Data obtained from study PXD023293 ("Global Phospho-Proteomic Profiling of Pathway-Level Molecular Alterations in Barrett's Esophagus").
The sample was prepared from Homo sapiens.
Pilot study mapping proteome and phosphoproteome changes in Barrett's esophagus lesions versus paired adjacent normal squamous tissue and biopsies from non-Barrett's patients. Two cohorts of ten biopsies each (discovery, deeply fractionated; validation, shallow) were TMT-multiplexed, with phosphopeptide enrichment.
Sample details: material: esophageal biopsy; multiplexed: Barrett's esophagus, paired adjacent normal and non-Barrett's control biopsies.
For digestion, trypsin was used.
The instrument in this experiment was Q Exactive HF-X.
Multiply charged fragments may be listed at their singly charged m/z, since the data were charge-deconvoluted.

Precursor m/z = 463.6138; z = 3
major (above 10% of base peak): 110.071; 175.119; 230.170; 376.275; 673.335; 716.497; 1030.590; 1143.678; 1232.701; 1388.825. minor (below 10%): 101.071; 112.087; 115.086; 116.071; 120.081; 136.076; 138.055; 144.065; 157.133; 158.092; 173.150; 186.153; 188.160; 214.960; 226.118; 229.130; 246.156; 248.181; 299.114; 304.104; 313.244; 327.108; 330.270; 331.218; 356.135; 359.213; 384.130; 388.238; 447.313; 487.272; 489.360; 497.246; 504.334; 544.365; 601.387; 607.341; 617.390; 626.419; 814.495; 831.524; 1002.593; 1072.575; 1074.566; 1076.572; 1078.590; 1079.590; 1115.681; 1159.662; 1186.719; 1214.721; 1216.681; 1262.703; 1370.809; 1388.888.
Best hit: (+229.16)-EQADK(+229.16)LAR, probability 99%
Modifications: a TMT 6/10/11-plex tag on the N-terminus and a TMT 6/10/11-plex tag on K5 | Formula: C54[13C]8H107N15[15N]2O18 | Calculated monoisotopic mass: 1387.8189 Da | Precursor error: +0.5 ppm | From protein: Ras-related protein Rab-13 (RAB13, P51153) | Species: Homo sapiens | Observed mass: 1387.820 Da
Matched peaks: imm Q = 101.071; imm R-NH3 = 112.087; y1-NH3 = 158.092; y1 = 175.119; y2-NH3 = 229.130; tag ion = 230.170; y2 = 246.156; a1 = 331.218; b1 = 359.213; b2 = 487.272; b4 = 673.335; y4 = 716.497; y5-NH3 = 814.495; y5 = 831.524; a5 = 1002.593; b5 = 1030.590; a6 = 1115.681; b6 = 1143.678; a7 = 1186.719; b7 = 1214.721; prec = 1388.825